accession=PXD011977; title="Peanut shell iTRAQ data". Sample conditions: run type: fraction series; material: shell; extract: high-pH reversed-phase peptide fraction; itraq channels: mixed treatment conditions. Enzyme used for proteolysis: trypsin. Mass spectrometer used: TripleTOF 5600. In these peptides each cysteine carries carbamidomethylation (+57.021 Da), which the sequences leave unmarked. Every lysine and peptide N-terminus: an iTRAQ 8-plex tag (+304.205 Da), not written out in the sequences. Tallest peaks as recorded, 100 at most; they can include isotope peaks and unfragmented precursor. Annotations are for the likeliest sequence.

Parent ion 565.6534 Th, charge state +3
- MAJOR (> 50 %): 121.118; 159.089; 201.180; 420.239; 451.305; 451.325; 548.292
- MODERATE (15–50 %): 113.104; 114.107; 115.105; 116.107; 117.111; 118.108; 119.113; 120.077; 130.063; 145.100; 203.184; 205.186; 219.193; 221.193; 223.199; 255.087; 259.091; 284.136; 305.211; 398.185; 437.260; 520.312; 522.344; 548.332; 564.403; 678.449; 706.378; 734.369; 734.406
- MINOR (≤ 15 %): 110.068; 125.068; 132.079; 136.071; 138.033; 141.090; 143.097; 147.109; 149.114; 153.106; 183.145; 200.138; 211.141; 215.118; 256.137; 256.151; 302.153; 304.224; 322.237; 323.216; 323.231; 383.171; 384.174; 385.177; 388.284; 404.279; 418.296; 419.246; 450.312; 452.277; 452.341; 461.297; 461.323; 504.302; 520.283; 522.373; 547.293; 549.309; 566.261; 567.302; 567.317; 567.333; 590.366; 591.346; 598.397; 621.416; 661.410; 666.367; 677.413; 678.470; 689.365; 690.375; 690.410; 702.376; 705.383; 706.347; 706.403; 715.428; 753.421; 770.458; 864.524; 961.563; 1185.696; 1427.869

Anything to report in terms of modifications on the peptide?
None.

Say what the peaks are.
451.325 [y1]; 678.449 [y3]; 864.524 [y4]; 961.563 [y5]; 420.239 [b1]; 548.292 [b2]; 734.369 [b3]; 661.410 [y3-NH3]; 520.312 [a2]; 706.378 [a3]; 159.089 [immonium W]; 305.211 [intact tag]; 113.104 [reporter ion]; 114.107 [reporter ion]; 115.105 [reporter ion]; 116.107 [reporter ion]; 117.111 [reporter ion]; 118.108 [reporter ion]; 119.113 [reporter ion]; 121.118 [reporter ion]

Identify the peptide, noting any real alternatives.
1) DQWPWNIK | 0.98

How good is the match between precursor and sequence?
-1.0 ppm, based on a calculated m/z of 565.6540.

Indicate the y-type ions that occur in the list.
y1, y3, y4 and y5.

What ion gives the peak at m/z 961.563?
The peak at m/z 961.563 belongs to y5, i.e. the last 5 residues (PWNIK), charge 1+.

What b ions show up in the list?
b1, b2 and b3.